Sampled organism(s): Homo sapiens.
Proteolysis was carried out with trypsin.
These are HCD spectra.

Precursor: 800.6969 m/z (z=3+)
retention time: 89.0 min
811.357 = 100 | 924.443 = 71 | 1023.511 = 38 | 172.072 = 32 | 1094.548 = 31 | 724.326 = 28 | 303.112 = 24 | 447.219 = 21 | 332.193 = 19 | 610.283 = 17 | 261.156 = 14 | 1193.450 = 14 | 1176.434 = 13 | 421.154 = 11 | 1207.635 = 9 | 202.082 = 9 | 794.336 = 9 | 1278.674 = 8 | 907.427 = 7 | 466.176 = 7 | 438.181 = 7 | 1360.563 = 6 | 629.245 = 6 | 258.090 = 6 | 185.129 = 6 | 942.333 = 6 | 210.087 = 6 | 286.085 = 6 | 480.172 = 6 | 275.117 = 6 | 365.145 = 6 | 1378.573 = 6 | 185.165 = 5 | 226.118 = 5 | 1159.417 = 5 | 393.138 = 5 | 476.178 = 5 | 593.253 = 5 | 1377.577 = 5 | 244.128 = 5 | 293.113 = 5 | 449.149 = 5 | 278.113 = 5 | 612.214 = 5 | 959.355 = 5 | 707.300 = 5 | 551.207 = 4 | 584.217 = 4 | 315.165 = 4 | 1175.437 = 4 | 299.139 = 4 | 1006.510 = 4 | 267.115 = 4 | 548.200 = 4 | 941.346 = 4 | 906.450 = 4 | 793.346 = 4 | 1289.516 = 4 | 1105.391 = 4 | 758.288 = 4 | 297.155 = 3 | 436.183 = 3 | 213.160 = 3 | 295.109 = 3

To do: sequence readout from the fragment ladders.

The neutral mass calculated from the precursor m/z 800.6969 and charge 3+ is 2399.069 Da.

y series read C-terminus first; origin at water plus a proton (19.018):
y2 261.156: +242.138 = a gap (could be E + L/I, or K + N, in either order)
y3 332.193: +71.037 = A
y4 447.219: +115.026 = D
y5 610.283: +163.064 = Y
y6 724.326: +114.043 = N
y7 811.357: +87.031 = S
y8 924.443: +113.086 = L/I
y9 1023.511: +99.068 = V
y10 1094.548: +71.037 = A
y11 1207.635: +113.087 = L/I
y12 1278.674: +71.039 = A
Gap between the last y ion and the whole peptide (MH+): 1121.40 = an unassigned stretch

b ions: N-terminus first, starting mass one proton (1.007):
b2 172.072: +171.065 = a gap (could be G + N, in either order)
b3 303.112: +131.040 = M
b4 466.176: +163.064 = Y
b6 758.288: +292.112 = a gap (could be E + Y, in either order)
b8 959.355: +201.067 = a gap (could be N + S, in either order)
b10 1193.450: +234.095 = a gap (could be A + Y, or F + S, or H + P, in either order)
b12 1377.577: +184.127 = a gap (could be A + L/I, in either order)

Joining the ladders at b 959.355 and y 1278.674: 163.05 = Y

That gives <171.065>MY<292.112><201.067>YALAVLSNYDA<242.138>; these steps do not settle the rest. Leu and Ile weigh the same, so both are written L.

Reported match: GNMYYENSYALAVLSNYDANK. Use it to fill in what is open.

171.065 = GN (calculated 171.064)
292.112 = YE (calculated 292.106)
201.067 = NS (calculated 201.075)
242.138 = NK (calculated 242.138)
Whole peptide: calculated 2399.074 Da, measured 2399.069.

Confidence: very strong
Fragment matches:
* 172.072 = b2
* 185.129 = int AL
* 185.165 = int VL-28
* 202.082 = int NS
* 213.160 = int VL
* 244.128 = y2-17
* 261.156 = y2
* 267.115 = int MY-28
* 275.117 = a3
* 278.113 = int NY
* 286.085 = b3-17
* 293.113 = int YE
* 295.109 = int MY
* 303.112 = b3
* 315.165 = y3-17
* 332.193 = y3
* 365.145 = int NSY
* 393.138 = int NYD
* 436.183 = int NSYA
* 438.181 = a4
* 447.219 = y4
* 449.149 = b4-17
* 466.176 = b4
* 480.172 = int SNYD
* 593.253 = y5-17
* 610.283 = y5
* 612.214 = b5-17
* 707.300 = y6-17
* 724.326 = y6
* 758.288 = b6
* 793.346 = y7-18
* 794.336 = y7-17
* 811.357 = y7
* 924.443 = y8
* 941.346 = b8-18
* 942.333 = b8-17
* 959.355 = b8
* 1023.511 = y9
* 1094.548 = y10
* 1105.391 = b9-17
* 1175.437 = b10-18
* 1176.434 = b10-17
* 1193.450 = b10
* 1207.635 = y11
* 1278.674 = y12
* 1289.516 = b11-17
* 1360.563 = b12-17
* 1377.577 = b12
* 1378.573 = b12 iso1